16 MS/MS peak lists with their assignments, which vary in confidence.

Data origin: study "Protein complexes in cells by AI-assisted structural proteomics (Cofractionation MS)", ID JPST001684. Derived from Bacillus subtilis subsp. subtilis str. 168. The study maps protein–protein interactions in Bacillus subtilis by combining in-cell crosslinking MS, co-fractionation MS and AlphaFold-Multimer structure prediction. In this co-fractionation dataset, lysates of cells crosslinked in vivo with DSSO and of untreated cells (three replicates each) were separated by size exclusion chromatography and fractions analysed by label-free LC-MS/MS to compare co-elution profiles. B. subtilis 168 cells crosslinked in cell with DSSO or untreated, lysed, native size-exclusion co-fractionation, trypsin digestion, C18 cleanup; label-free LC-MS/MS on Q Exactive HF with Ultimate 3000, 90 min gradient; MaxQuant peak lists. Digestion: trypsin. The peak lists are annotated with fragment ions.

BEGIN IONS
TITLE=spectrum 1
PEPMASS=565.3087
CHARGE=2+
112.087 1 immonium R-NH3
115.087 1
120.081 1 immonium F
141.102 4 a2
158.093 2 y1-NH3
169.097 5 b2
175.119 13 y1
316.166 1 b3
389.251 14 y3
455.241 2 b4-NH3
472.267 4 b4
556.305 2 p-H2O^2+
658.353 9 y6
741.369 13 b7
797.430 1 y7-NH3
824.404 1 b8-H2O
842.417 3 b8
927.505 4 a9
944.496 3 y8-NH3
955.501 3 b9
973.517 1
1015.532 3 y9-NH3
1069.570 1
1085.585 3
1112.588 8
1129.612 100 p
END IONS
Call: PAFRPGDTLR
Probability: 0.99
Elemental formula: C50H80N16O14
Mass error: -1.0 ppm
Explained intensity: 93%
Bonds covered: 6 of 9
Protein's organism: Bacillus subtilis
Order taken from the database: P1-A2, P5-D7

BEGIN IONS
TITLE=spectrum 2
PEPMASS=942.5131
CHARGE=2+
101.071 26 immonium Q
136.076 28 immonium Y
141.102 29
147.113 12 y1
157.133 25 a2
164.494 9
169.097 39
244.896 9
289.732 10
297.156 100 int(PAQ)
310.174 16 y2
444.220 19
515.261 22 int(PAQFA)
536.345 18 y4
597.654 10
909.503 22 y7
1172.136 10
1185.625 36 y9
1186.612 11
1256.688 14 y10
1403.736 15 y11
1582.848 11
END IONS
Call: ALPAQFAYITE[+14.0157]ELLYK
Probability: 0.20
Other candidates: ALPAQFAYITEE[+14.0157]LLYK (prob. 0.20); none of these (prob. 0.60)
The fragments leave the site open.

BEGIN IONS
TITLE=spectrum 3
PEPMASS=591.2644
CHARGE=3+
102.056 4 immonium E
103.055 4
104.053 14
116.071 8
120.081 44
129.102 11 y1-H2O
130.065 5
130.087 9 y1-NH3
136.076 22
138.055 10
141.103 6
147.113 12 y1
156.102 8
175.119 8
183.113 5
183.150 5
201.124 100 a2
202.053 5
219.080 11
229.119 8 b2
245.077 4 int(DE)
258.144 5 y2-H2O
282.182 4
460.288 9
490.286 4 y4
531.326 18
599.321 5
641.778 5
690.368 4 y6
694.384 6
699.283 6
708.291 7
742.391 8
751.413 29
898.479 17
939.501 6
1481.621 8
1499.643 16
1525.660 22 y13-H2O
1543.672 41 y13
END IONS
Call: DIDEEVETLAELTEK with a calcium ion in place of two protons (+37.947 Da); the site is not settled
Probability: 0.40
Other candidates: none of these (prob. 0.60)

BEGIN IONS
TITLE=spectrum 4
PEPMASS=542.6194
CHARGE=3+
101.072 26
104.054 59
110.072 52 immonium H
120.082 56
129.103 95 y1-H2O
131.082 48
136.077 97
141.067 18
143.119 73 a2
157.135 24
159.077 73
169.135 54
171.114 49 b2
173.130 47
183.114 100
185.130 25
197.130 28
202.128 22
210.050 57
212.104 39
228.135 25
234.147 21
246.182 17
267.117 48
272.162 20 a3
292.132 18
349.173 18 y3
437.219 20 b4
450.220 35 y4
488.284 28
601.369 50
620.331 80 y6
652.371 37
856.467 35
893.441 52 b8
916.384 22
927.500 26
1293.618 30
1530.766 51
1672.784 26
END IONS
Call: VAEHVLDEIGITSN[+0.9840]K
Probability: 0.85
Other candidates: none of these (prob. 0.15)
Elemental formula: C70H116N18O26
Mass error: +3.4 ppm
Explained intensity: 29%
Bonds covered: 6 of 14
Protein's organism: Bacillus subtilis
Order taken from the database: V1-A2, E3-H4, V5-E8, G10-I11, S13-K15

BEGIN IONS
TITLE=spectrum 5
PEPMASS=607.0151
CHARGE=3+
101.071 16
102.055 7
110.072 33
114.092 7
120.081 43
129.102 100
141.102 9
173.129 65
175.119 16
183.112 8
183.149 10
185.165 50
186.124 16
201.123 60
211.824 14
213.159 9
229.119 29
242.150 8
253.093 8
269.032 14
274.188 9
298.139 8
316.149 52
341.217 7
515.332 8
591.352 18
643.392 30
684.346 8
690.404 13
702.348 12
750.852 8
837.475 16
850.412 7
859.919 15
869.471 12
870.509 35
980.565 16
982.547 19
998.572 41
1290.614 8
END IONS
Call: unassigned

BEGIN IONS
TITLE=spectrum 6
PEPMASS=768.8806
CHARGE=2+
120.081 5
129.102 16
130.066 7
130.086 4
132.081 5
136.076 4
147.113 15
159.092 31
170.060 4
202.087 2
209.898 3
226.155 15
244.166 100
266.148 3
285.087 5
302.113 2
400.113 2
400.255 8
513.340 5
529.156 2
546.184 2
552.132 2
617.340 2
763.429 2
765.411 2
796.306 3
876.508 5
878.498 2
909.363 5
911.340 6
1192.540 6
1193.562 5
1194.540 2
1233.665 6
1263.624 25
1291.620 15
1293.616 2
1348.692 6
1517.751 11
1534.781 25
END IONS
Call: unassigned

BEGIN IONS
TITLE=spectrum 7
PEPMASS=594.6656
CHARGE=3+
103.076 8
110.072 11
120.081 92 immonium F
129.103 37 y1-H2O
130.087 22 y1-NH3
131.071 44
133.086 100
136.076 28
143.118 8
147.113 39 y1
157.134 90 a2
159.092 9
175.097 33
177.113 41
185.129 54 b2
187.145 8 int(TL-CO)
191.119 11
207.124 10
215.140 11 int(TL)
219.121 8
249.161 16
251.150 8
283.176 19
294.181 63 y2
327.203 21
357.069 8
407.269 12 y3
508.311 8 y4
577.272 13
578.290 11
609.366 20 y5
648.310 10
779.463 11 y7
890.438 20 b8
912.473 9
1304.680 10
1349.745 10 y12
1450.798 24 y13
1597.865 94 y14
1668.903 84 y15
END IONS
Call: IAFTGRN[+0.9840]ELAVTTLFK
Probability: 0.85
Other candidates: IAFTGR[+0.9840]NELAVTTLFK (prob. 0.05)
The fragments leave the site open.
Elemental formula: C82H132N20O24
Mass error: +1.5 ppm
Explained intensity: 62%
Bonds covered: 11 of 15
Protein's organism: Bacillus subtilis
Order taken from the database: G5-E8, A10-V11

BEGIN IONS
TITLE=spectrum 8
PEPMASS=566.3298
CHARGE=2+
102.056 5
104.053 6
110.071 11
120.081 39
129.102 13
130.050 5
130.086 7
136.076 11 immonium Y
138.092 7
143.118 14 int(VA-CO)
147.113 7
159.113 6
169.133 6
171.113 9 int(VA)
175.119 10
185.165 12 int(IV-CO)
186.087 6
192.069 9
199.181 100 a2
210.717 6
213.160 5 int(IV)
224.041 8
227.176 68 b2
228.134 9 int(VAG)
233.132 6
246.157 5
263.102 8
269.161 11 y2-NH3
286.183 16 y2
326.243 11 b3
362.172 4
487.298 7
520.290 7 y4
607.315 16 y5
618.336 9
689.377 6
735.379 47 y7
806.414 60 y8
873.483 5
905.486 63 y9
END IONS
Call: LIVAGASAYPR[+14.0157]
Probability: 0.70
Other candidates: none of these (prob. 0.30)

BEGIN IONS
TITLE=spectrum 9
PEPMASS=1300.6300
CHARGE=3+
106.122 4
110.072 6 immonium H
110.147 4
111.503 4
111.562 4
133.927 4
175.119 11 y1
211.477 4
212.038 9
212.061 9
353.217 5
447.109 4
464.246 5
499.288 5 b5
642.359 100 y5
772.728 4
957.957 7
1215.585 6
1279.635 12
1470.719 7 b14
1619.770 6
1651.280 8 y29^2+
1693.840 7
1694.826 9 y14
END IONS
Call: LGVQTVAVDSYEHAPAMQVAHNSYVVDM[+15.9949]LDPEQIR as its M+1 isotope
Probability: 0.50
Other candidates: LGVQTVAVDSYEHAPAM[+15.9949]QVAHNSYVVDMLDPEQIR as its M+1 isotope (prob. 0.05); none of these (prob. 0.45)
The fragments leave the site open.

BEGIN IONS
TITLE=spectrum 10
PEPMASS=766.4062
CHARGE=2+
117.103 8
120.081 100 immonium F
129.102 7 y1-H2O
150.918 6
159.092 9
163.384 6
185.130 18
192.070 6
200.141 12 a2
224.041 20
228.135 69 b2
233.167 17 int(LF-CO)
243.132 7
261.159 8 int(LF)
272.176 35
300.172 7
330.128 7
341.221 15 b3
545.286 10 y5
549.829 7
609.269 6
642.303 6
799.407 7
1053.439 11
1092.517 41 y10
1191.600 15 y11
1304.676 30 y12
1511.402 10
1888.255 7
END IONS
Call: VQLVGDDLFVTN[-17.0265]TK
Probability: 0.35
Other candidates: none of these (prob. 0.65)

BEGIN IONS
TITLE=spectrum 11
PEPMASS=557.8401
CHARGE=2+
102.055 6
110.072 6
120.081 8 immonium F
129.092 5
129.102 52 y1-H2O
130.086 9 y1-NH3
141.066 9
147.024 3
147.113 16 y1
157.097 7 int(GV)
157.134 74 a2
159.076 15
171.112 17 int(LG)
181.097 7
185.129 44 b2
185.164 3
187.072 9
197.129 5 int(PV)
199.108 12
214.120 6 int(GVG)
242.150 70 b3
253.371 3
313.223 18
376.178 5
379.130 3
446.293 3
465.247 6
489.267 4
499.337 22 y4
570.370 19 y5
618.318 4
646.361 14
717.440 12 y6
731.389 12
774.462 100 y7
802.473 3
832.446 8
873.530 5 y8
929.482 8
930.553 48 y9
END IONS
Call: ALGVGFAPVRK
Probability: 0.99
Elemental formula: C52H87N15O12
Mass error: -0.2 ppm
Explained intensity: 76%
Bonds covered: 7 of 10
Protein's organism: Bacillus subtilis
Order taken from the database: A1-L2, P8-R10

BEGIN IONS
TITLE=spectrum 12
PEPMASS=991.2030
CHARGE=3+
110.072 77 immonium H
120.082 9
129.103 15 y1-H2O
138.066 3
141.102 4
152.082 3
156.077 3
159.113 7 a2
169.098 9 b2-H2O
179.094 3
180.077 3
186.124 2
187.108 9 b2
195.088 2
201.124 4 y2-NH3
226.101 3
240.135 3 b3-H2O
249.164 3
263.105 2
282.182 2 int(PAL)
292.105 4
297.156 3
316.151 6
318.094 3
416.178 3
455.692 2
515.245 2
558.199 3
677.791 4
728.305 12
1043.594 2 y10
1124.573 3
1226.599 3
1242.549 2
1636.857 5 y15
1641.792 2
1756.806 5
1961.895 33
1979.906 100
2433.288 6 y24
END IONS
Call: SVAPALGAGN[+0.9840]GVVLKPHEETPIC[+71.0371]GGTLIAK
Probability: 0.45
Other candidates: none of these (prob. 0.55)

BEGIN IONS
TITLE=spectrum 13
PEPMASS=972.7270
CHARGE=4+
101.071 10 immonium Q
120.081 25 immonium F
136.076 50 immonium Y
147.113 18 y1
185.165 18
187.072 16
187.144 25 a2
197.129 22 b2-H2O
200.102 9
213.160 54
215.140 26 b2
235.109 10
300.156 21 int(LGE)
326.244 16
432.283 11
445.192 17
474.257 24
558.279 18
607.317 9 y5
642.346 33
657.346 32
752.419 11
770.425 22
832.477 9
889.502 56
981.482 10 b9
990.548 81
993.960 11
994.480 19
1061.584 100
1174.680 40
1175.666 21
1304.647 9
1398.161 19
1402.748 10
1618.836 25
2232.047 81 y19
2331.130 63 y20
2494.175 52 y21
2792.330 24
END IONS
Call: LTEGFSFAQLGELYVSSALQWHQEGNHHIETMVK as its M+1 isotope
Probability: 0.40
Other candidates: LTEGFSFAQLGELYVSSALQWHQEGN[+0.9840]HHIETMVK (prob. 0.10); none of these (prob. 0.50)
The extra dalton could be deamidation or an isotope peak.

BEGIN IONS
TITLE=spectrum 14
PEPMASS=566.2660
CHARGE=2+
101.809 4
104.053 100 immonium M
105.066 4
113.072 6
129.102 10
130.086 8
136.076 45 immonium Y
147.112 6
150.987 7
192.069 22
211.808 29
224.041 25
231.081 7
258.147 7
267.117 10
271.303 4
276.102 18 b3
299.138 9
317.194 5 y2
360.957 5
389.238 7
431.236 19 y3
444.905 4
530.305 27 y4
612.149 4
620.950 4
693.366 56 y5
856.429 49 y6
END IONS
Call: SGMYYVNQR[+14.0157]
Probability: 0.85
Other candidates: none of these (prob. 0.15)
Elemental formula: C49H74N14O15S
Mass error: -0.4 ppm
Explained intensity: 63%
Bonds covered: 5 of 8
Protein's organism: Bacillus subtilis
Order taken from the database: S1-M3, Q8-R9

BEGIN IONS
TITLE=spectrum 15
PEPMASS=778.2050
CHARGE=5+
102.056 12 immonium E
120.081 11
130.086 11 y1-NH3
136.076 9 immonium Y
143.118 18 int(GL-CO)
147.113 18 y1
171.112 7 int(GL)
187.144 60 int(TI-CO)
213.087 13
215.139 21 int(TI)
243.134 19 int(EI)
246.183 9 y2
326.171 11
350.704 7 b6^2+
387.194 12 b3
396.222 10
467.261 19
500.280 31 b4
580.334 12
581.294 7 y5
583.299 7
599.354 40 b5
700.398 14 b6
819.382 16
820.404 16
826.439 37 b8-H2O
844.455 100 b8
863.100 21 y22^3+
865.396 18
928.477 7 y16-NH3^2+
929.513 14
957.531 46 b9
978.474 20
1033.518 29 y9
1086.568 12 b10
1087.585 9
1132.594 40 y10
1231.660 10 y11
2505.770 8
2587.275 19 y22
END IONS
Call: RTEIVTSGLETIEDEDLIERENIVVTLTHN[+0.9840]GYVK
Probability: 0.85
Other candidates: none of these (prob. 0.15)
Elemental formula: C168H276N44O61
Mass error: +1.0 ppm
Explained intensity: 77%
Bonds covered: 14 of 33
Protein's organism: Bacillus subtilis
Order taken from the database: R1-E3, S7-G8, T11-I12, E13-I23, T26-H29, N30-Y32

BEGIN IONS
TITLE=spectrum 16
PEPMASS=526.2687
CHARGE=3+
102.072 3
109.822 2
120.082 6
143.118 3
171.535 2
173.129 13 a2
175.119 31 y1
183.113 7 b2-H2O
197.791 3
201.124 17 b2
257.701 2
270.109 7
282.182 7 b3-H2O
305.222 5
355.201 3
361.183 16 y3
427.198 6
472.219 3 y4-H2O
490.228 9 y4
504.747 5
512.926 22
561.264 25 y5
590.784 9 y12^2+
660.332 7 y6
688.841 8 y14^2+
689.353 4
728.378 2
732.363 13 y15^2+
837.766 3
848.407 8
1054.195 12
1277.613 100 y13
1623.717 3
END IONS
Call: LSVPGDIAAAVAEADR, carrying a sodium ion in place of a proton (+21.982 Da) at an undetermined site
Probability: 0.90
Protein's organism: Bacillus subtilis